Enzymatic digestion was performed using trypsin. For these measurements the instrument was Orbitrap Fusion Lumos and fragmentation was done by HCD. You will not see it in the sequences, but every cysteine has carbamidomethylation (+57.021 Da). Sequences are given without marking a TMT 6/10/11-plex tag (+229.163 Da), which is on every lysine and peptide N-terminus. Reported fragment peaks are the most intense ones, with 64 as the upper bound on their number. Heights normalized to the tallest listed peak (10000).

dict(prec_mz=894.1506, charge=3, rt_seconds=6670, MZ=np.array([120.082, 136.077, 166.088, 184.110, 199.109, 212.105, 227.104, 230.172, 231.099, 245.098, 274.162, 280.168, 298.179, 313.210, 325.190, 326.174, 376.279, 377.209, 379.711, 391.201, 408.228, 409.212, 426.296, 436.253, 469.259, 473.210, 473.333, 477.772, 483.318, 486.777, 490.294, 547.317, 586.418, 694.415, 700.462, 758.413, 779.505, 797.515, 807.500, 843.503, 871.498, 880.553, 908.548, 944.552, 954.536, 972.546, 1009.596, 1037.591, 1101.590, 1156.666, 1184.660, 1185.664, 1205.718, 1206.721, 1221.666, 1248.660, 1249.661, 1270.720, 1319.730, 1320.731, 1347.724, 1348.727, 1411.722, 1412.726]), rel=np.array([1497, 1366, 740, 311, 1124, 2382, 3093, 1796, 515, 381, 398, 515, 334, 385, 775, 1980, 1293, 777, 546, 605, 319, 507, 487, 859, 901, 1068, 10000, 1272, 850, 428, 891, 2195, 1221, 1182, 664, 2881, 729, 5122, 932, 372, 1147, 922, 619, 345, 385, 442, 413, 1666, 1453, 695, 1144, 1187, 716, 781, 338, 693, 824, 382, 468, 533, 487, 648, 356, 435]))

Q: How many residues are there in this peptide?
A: Residue count: 19.

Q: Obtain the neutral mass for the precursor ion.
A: 2679.430 Da, calculated as (m/z − 1.00728) × 3.

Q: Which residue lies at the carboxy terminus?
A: Lysine, K.

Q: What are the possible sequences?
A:
#1 M[Oxidation]LGPNITEFYPEVM[Oxidation]PNLPK [99%]

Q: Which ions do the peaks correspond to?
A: 376.279 (y(1)) | 473.333 (y(2)) | 586.418 (y(3)) | 700.462 (y(4)) | 797.515 (y(5)) | 944.552 (y(6)) | 377.209 (b(1)) | 490.294 (b(2)) | 547.317 (b(3)) | 758.413 (b(5)) | 871.498 (b(6)) | 972.546 (b(7)) | 1101.590 (b(8)) | 1248.660 (b(9)) | 1411.722 (b(10)) | 880.553 (y(6)-CH4SO) | 1205.718 (y(9)-CH4SO) | 426.296 (b(2)-CH4SO) | 483.318 (b(3)-CH4SO) | 694.415 (b(5)-CH4SO) | 807.500 (b(6)-CH4SO) | 908.548 (b(7)-CH4SO) | 954.536 (b(7)-H2O) | 1037.591 (b(8)-CH4SO) | 1184.660 (b(9)-CH4SO) | 1347.724 (b(10)-CH4SO) | 843.503 (a(6)) | 184.110 (internal-PN-CO) | 199.109 (internal-PE-CO) | 212.105 (internal-PN) | 227.104 (internal-PE) | 231.099 (internal-TE) | 245.098 (internal-M[Oxidation]P) | 325.190 (internal-PNI) | 326.174 (internal-PEV) | 473.210 (internal-PEVM[Oxidation]) | 120.082 (Imm-F) | 136.077 (Imm-Y) | 230.172 (intact tag) | 1185.664 (b(9)-CH4SO M+1) | 1206.721 (y(9)-CH4SO M+1) | 1249.661 (b(9) M+1) | 1348.727 (b(10)-CH4SO M+1) | 1412.726 (b(10) M+1)